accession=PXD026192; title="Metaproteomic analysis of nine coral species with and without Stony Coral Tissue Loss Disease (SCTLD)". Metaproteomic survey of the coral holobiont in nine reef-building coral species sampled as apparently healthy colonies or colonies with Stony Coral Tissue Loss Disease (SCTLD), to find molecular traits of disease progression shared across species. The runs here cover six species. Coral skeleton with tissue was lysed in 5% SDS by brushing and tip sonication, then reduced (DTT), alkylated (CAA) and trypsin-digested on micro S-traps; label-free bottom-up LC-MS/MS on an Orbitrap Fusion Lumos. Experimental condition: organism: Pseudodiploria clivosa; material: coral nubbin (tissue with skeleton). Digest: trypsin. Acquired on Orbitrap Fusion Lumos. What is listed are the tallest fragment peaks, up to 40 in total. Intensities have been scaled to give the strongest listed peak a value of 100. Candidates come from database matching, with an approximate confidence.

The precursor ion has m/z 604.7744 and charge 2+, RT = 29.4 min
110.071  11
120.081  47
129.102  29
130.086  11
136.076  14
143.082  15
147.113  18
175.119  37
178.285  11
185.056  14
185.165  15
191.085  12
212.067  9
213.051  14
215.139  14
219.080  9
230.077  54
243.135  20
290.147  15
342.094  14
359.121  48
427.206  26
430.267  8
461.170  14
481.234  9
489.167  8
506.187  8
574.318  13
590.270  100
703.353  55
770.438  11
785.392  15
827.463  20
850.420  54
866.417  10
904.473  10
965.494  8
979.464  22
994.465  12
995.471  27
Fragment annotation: -
Proposed sequence: unassigned
Neutral mass: 1207.534 Da